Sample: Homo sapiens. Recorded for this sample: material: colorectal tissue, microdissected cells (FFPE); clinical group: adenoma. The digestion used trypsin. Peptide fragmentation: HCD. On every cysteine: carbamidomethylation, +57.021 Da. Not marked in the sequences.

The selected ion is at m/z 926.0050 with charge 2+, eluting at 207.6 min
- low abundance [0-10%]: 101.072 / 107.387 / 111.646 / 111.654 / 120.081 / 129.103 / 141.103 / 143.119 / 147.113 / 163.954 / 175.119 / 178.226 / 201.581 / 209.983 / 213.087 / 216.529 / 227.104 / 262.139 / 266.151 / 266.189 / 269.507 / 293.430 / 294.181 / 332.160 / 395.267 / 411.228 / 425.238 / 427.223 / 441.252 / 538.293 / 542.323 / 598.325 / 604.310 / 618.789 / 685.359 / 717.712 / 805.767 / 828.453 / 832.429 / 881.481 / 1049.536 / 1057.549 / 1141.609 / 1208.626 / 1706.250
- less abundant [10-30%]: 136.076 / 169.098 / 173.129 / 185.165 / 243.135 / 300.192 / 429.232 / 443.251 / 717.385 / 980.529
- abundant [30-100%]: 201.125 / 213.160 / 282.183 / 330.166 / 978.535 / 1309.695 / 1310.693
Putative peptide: IVSLEPAYPPVFYLN[+0.9840]K
Probability: 0.99
Not ruled out: none in contention
PTMs: deamidation on N15
Theoretical neutral mass: 1849.9866 Da
Mass error: +4.8 ppm
Bond coverage: 10 of 15
Protein match: Desmoglein-2 (DSG2, Q14126)
Location: 200-215
Residues whose order the peaks leave open: I1-V2, L4-E5, P6-A7, P10-V11, Y13-L14
Fragment matches:
* 120.081 = imm. F
* 129.103 = y1-H2O
* 136.076 = imm. Y
* 141.103 = internal PA-CO
* 147.113 = y1
* 169.098 = internal PA
* 173.129 = internal SL-CO
* 185.165 = a2
* 201.125 = internal SL
* 213.160 = b2
* 227.104 = internal EP
* 243.135 = internal LE
* 262.139 = y2
* 282.183 = b3-H2O
* 294.181 = internal PPV
* 300.192 = b3
* 330.166 = internal SLE
* 332.160 = internal PAY
* 395.267 = b4-H2O
* 411.228 = internal LEPA
* 427.223 = internal SLEP
* 441.252 = internal PPVF
* 538.293 = y4
* 542.323 = b5
* 685.359 = y5
* 881.481 = y7
* 978.535 = y8
* 1141.609 = y9
* 1309.695 = y11
* 1310.693 = y11+i